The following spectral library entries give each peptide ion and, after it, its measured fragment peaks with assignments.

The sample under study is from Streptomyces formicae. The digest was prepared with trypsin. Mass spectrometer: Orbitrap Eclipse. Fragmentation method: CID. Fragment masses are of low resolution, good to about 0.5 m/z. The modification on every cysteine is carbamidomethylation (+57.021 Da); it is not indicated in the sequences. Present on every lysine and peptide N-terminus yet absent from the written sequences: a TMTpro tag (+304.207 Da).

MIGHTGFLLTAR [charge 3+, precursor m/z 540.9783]
347.2 2
358.2 4
358.7 2
372.2 5 b4 2+
372.8 4
399.8 1
400.7 2
401.3 1
422.7 7 b5 2+
423.3 4
436.3 1
442.3 2
451.3 3 b6 2+
451.7 1
460.3 3 y4
461.3 1 y4 iso1
467.8 1
480.8 2
492.4 1
497.4 1
499.6 2
505.8 2
506.2 1
506.6 1
510.8 1
511.3 1
513.2 1
520.6 2
523.2 9
524.1 2
524.8 2 b7 2+
525.3 2
526.6 2
527.3 1
529.3 5
532.3 4
535.3 100 prec-H2O 3+
536.3 2
573.4 3 y5
581.3 2
581.9 2
606.4 4 b3
607.4 2 b3 iso1
637.9 1
638.4 1
720.4 2
721.4 1
733.3 1
733.9 1
777.4 6 y7
778.5 5
878.6 5 y8
879.5 3 y8 iso1
Match probability: 99%